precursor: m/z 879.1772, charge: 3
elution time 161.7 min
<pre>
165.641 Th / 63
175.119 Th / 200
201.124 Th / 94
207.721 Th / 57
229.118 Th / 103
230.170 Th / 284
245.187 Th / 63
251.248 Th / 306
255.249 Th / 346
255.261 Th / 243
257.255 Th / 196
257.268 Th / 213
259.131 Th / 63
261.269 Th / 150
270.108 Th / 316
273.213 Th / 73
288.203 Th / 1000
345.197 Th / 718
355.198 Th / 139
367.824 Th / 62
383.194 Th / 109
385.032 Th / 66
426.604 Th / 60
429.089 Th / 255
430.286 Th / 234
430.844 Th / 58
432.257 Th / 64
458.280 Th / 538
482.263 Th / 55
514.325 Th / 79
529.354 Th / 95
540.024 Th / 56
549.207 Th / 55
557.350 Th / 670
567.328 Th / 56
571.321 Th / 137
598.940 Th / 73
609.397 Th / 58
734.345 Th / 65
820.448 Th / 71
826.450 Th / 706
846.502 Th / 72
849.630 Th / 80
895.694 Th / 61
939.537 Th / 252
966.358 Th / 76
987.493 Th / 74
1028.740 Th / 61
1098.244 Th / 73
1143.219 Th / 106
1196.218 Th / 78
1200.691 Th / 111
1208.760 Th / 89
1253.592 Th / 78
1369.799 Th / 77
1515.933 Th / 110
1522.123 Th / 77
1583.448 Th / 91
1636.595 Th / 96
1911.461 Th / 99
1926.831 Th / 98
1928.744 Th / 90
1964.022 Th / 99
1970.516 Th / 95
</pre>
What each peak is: 175.119 -> y1, 201.124 -> internal DI-CO, 229.118 -> internal DI, 230.170 -> intact tag, 270.108 -> internal PGD, 288.203 -> y2, 345.197 -> b1, 383.194 -> internal PGDI, 430.286 -> a2, 458.280 -> b2, 482.263 -> internal PGDIV, 514.325 -> y7^2, 529.354 -> a3, 557.350 -> b3, 571.321 -> y5, 826.450 -> b6, 939.537 -> b7, 1369.799 -> y11
Putative peptide: (+229.16)-DIVPGDIVEVAVGDK(+229.16)VPADIR (confident)
PTMs: a TMT 6/10/11-plex tag on the N-terminus and a TMT 6/10/11-plex tag on K15 | Formula: C112[13C]8H201N27[15N]2O36 | Mass error: +3.8 ppm | Explained intensity: 55% | Bond coverage: 10 of 20 | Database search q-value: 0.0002 | Neutral mass: 2634.510 Da

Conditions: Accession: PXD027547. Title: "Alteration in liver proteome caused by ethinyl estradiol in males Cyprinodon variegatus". The sample was sourced from Cyprinodon variegatus. Recorded for this sample: run type: fraction series; material: liver; sex: male; TMT mix: 5 ethinyl estradiol 100 ng/L pools and 5 solvent control (DMSO) pools; time: 7 days exposure. Protease for the digest: trypsin. The measurements were made on LTQ Orbitrap Elite.